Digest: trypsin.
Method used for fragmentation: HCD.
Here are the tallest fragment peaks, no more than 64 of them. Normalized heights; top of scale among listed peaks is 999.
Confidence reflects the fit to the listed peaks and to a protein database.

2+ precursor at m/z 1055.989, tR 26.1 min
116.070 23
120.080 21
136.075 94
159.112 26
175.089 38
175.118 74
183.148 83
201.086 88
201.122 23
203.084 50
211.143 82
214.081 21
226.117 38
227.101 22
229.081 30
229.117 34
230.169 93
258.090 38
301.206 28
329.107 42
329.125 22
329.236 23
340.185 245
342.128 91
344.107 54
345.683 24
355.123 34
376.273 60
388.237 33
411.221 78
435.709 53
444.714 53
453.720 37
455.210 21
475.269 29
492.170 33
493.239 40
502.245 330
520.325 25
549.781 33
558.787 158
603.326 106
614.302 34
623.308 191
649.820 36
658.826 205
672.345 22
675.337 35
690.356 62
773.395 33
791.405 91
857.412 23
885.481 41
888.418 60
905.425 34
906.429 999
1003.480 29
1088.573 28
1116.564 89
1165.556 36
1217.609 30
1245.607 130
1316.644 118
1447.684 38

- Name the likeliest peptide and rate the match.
  #1 [+229.1629]-ASSQSTDPLEAMAMGSVEA (prob. 0.99)

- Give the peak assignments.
  b7 (906.429), PLE internal (340.185), b10 (1245.607), b11 (1316.644), b4 (603.326), whole tag (230.169), b6 (791.405), b9 (1116.564), y2-18 (201.086), PLEA internal (411.221), b5 (690.356), b7-18 (888.418), b12 (1447.684), b2 (388.237), b6-18 (773.395), a10 (1217.609), b3 (475.269), b8 (1003.480), b1 (301.206), a9 (1088.573), b5-18 (672.345), DPLE internal (455.210)

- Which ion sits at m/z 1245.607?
  Ion: b10. m/z: 1245.607. Corresponds to the first 10 residues (ASSQSTDPLE), charge 1+.